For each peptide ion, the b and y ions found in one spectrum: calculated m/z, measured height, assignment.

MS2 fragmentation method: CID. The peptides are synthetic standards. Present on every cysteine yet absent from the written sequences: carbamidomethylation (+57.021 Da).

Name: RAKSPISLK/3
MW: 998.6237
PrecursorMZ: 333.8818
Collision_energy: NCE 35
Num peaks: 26
147.11 89 y1
174.12 4 y3 2+
178.62 10 b3 2+
222.14 154 b4 2+
228.15 58 b2
230.66 5 y4 2+
260.20 24 y2
270.67 74 b5 2+
279.19 843 y5 2+
322.70 352 y6 2+
327.21 34 b6 2+
347.23 230 y3
356.24 999 b3
370.72 27 b7 2+
386.75 12 y7 2+
422.27 9 y8 2+
427.27 108 b8 2+
443.27 130 b4
460.31 187 y4
540.33 7 b5
557.37 264 y5
644.40 23 y6
653.41 7 b6
740.44 1 b7
772.49 1 y7
843.53 1 y8

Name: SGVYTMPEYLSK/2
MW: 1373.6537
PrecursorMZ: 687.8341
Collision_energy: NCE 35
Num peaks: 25
234.14 28 y2
244.13 78 b3
347.23 25 y3
368.70 1 y6 2+
407.19 82 b4
434.22 4 y7 2+
484.74 1 y8 2+
508.24 131 b5
510.29 29 y4
566.27 106 y9 2+
615.81 52 y10 2+
639.28 386 b6
639.33 386 y5
644.32 4 y11 2+
736.33 999 b7
736.39 999 y6
865.38 13 b8
867.43 454 y7
968.48 455 y8
1028.44 42 b9
1131.54 370 y9
1141.52 82 b10
1228.56 34 b11
1230.61 4 y10
1287.63 1 y11

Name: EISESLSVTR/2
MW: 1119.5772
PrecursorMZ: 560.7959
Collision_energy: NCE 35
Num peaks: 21
175.12 54 y1
243.13 118 b2
276.17 674 y2
288.18 7 y5 2+
330.17 19 b3
375.24 337 y3
396.22 18 y7 2+
439.73 223 y8 2+
459.21 51 b4
462.27 999 y4
496.27 33 y9 2+
546.24 63 b5
575.35 366 y5
659.32 81 b6
662.38 650 y6
746.36 45 b7
791.43 150 y7
845.43 66 b8
878.46 743 y8
946.47 25 b9
991.54 13 y9

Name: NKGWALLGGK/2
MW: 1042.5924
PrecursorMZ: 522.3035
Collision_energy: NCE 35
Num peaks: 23
147.11 1 y1
204.13 11 y2
243.15 112 b2
244.17 10 y5 2+
261.16 56 y3
279.15 1 b5 2+
300.17 31 b3
374.24 47 y4
392.23 2 b7 2+
401.23 2 y8 2+
449.25 1 b9 2+
465.28 165 y9 2+
486.25 82 b4
487.32 58 y5
557.28 22 b5
558.36 148 y6
670.37 31 b6
744.44 151 y7
783.45 68 b7
801.46 999 y8
840.47 21 b8
897.49 25 b9
929.56 3 y9

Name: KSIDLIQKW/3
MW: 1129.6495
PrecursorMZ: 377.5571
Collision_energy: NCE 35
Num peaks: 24
167.10 2 y2 2+
205.10 31 y1
216.13 1 b2
222.63 25 b4 2+
231.13 94 y3 2+
279.17 30 b5 2+
287.67 184 y4 2+
329.22 8 b3
333.19 56 y2
335.71 613 b6 2+
344.21 43 y5 2+
399.74 34 b7 2+
401.73 18 y6 2+
444.25 187 b4
458.27 5 y7 2+
461.25 999 y3
463.79 70 b8 2+
501.78 38 y8 2+
557.33 793 b5
574.33 81 y4
670.41 42 b6
687.42 3 y5
798.47 5 b7
802.45 1 y6

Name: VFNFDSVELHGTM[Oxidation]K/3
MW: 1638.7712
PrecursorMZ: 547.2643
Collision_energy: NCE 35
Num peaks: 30
198.10 2 y3 2+
247.14 84 b2
294.15 2 y2
295.14 3 y5 2+
351.68 8 y6 2+
361.19 22 b3
395.20 5 y3
416.21 12 y7 2+
452.22 15 y4
465.74 15 y8 2+
508.26 13 b4
509.26 51 y9 2+
566.77 68 y10 2+
589.28 6 y5
594.79 5 b10 2+
623.28 5 b5
623.30 5 b11 2+
640.30 97 y11 2+
697.32 999 y12 2+
702.36 8 y6
710.31 2 b6
747.34 11 b13 2+
770.86 192 y13 2+
809.38 3 b7
831.40 6 y7
930.47 3 y8
938.43 2 b8
1017.50 2 y9
1051.51 1 b9
1132.53 1 y10

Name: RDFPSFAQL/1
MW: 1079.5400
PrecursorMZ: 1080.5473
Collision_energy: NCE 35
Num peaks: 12
331.20 9 y3
419.20 200 b3
478.27 20 y4
516.26 28 b4
565.30 16 y5
603.29 102 b5
662.35 352 y6
750.36 177 b6
809.42 811 y7
821.39 474 b7
924.45 26 y8
949.45 999 b8

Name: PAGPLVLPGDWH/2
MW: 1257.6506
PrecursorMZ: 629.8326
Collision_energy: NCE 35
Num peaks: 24
226.12 38 b3
323.17 12 b4
342.16 315 y2
412.21 4 y7 2+
436.26 153 b5
457.18 18 y3
468.75 13 y8 2+
514.20 62 y4
517.28 89 y9 2+
535.32 619 b6
545.79 58 y10 2+
581.31 15 y11 2+
611.26 999 y5
648.41 510 b7
724.34 778 y6
745.46 33 b8
802.48 7 b9
823.41 145 y7
917.51 426 b10
936.49 23 y8
1033.55 90 y9
1090.57 132 y10
1103.59 120 b11
1161.61 23 y11

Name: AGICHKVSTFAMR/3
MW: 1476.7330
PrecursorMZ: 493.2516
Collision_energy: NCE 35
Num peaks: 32
175.12 104 y1
189.10 20 y3 2+
242.15 77 b3
262.64 54 y4 2+
270.12 40 b5 2+
306.16 103 y2
313.16 44 y5 2+
334.17 115 b6 2+
377.20 362 y3
383.71 752 b7 2+
402.18 59 b4
406.21 89 y7 2+
427.22 272 b8 2+
477.74 313 b9 2+
524.26 420 y4
538.79 534 y9 2+
539.24 534 b5
551.28 163 b10 2+
586.80 52 b11 2+
618.80 694 y10 2+
625.31 999 y5
652.32 40 b12 2+
667.33 190 b6
675.34 360 y11 2+
712.34 656 y6
766.40 81 b7
811.41 166 y7
853.43 36 b8
939.51 32 y8
954.48 7 b9
1076.57 4 y9
1172.59 2 b11

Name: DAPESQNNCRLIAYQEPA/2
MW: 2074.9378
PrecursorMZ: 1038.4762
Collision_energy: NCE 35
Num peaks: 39
316.15 15 y3
413.17 7 b4
444.21 28 y4
500.20 11 b5
607.27 71 y5
628.26 10 b6
643.28 5 b11 2+
678.31 90 y6
699.83 10 b12 2+
735.34 43 b13 2+
742.30 32 b7
791.39 39 y7
816.88 75 b14 2+
832.40 57 y14 2+
856.34 14 b8
880.90 115 b15 2+
896.92 47 y15 2+
904.48 34 y8
945.43 999 b16 2+
945.44 999 y16 2+
980.96 142 y17 2+
993.95 154 b17 2+
1016.37 130 b9
1060.58 17 y9
1172.47 24 b10
1220.61 31 y10
1285.56 55 b11
1334.65 20 y11
1398.64 471 b12
1448.70 25 y12
1469.68 235 b13
1576.75 4 y13
1632.74 158 b14
1663.79 6 y14
1760.80 93 b15
1792.83 2 y15
1889.84 85 b16
1889.88 85 y16
1960.92 1 y17

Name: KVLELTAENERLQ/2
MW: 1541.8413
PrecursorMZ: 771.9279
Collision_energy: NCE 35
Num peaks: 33
228.17 12 b2
260.16 17 y2
341.25 48 b3
378.24 1 b7 2+
416.26 123 y3
430.22 3 y7 2+
470.30 75 b4
480.74 8 y8 2+
499.78 3 b9 2+
537.28 17 y9 2+
545.30 107 y4
564.30 7 b10 2+
583.38 188 b5
601.80 12 y10 2+
642.35 227 b11 2+
658.35 40 y11 2+
659.35 316 y5
684.43 264 b6
698.89 725 b12 2+
707.88 57 y12 2+
755.47 197 b7
788.39 373 y6
859.43 651 y7
884.51 145 b8
960.47 999 y8
998.55 49 b9
1073.56 534 y9
1127.59 91 b10
1202.60 304 y10
1283.70 43 b11
1315.69 461 y11
1396.78 56 b12
1414.75 156 y12

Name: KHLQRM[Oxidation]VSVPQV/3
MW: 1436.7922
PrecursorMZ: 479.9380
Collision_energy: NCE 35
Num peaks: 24
190.13 1 b3 2+
246.14 10 y2
254.16 1 b4 2+
266.16 2 b2
332.21 1 b5 2+
343.20 95 y3
379.25 3 b3
405.72 1 b6 2+
455.26 10 b7 2+
466.26 8 y8 2+
498.77 10 b8 2+
529.30 2 y5
530.28 2 y9 2+
548.31 618 b9 2+
586.83 5 y10 2+
596.83 81 b10 2+
655.36 29 y11 2+
660.86 999 b11 2+
663.40 6 b5
775.40 1 y7
909.51 1 b7
996.54 1 b8
1095.61 2 b9
1192.66 1 b10